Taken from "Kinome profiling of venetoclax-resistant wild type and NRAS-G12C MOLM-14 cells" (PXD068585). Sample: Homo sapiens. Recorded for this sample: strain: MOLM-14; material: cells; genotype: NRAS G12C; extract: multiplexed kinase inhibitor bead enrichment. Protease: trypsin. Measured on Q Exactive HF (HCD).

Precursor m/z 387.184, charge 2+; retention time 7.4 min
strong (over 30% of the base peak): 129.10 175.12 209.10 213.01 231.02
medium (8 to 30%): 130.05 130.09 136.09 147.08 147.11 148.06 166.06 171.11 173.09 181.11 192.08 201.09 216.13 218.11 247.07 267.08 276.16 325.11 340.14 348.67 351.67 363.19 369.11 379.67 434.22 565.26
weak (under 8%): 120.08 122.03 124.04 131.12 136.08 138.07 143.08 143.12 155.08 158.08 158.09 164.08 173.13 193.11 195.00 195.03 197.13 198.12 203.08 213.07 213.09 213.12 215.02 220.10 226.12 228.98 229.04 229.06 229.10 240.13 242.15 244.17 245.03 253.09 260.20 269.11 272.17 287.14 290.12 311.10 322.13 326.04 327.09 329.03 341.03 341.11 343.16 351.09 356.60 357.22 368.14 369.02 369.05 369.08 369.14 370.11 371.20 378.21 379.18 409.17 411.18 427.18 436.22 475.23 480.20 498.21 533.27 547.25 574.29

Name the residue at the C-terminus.
Glutamate (E)

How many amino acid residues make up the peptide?
7 residues.

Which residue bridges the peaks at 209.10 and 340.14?
They sit 131.04 apart, and that matches methionine (M) (residue mass 131.04).

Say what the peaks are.
148.06 [y1 +E], 276.16 [y2 +K], 363.19 [y3 +S], 434.22 [y4 +A], 565.26 [y5 +M], 351.67 [y6²⁺ +H], 209.10 [b2 +AH], 340.14 [b3 +M], 411.18 [b4 +A], 498.21 [b5 +S], 130.05 [y1-H2O], 547.25 [y5-H2O], 322.13 [b3-H2O], 480.20 [b5-H2O], 181.11 [a2], 290.12 [internal MAS], 427.18 [internal HMAS]

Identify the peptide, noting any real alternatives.
AHMASKE (0.99)

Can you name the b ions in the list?
b2, b3, b4 and b5.